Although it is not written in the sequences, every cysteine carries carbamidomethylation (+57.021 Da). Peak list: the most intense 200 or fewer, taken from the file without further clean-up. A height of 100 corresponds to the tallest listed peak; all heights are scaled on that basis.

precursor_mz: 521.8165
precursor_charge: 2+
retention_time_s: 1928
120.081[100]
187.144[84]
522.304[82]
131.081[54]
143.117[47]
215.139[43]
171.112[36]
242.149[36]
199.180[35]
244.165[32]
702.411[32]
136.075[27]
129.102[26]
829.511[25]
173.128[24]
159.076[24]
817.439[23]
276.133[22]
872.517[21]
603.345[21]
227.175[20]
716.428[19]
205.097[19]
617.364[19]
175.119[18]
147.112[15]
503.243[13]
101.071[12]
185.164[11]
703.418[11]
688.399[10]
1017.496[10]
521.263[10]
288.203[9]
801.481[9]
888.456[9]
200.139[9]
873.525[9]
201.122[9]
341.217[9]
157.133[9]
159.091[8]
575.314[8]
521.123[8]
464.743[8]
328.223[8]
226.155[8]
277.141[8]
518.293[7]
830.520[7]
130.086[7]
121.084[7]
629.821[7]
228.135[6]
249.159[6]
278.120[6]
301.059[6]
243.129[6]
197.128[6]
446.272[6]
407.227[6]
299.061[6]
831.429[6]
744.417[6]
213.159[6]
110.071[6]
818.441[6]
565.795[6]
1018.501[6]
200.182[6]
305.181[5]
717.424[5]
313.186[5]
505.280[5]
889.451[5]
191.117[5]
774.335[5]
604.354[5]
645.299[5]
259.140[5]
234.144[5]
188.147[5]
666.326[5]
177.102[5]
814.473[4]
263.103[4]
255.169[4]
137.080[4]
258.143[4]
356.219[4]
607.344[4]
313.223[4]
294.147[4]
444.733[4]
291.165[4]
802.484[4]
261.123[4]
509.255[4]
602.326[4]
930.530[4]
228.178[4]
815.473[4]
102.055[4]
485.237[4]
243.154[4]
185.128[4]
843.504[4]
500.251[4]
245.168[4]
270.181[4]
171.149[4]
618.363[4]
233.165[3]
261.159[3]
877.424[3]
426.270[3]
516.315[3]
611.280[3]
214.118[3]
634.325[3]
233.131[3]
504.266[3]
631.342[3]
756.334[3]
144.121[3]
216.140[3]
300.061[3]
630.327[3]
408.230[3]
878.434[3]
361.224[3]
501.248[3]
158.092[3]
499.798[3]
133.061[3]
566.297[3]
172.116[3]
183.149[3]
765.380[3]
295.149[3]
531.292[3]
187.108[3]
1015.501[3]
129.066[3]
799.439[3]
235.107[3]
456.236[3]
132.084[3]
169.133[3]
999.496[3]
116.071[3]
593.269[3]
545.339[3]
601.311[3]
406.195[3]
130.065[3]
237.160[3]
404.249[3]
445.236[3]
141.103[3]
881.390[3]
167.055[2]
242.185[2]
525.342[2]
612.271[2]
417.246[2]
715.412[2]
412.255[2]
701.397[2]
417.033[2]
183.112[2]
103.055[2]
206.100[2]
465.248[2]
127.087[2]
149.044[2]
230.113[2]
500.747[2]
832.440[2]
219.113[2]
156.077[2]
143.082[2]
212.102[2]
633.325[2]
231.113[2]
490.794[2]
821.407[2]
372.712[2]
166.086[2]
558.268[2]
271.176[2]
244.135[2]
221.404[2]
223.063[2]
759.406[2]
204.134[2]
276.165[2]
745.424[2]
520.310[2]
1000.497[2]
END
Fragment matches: 175.119 [y_1+], 288.203 [y_2+], 417.246 [y_3+], 516.315 [y_4+], 603.345 [y_5+], 702.411 [y_6+], 801.481 [y_7+], 872.517 [y_8+], 171.112 [b_2+], 242.149 [b_3+], 341.217 [b_4+], 158.092 [y_1-NH3+], 271.176 [y_2-NH3+], 143.117 [a_2+], 313.223 [a_4+], 102.055 [immonium E], 144.121 [a_2+ isotope], 172.116 [b_2+ isotope], 243.154 [b_3+ isotope], 604.354 [y_5+ isotope], 703.418 [y_6+ isotope], 802.484 [y_7+ isotope], 873.525 [y_8+ isotope]
Suggested sequence: AVAVVSVELR
Assignment confidence: very high, 99%
Runners-up: nothing close
Elemental formula: C46H83N13O14
Error: +0.2 ppm
Bonds covered: 8 of 9
Order not shown by the fragments: A1-V2

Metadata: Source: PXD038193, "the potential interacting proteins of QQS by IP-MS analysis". The sample is from Arabidopsis thaliana. Recorded for this sample: material: anthers; time: flower stage 12-15; genotype: QQS overexpression (35S:QQS-GFP); extract: anti-GFP immunoprecipitation. Enzyme used for proteolysis: trypsin. Recorded with HCD fragmentation (instrument: LTQ).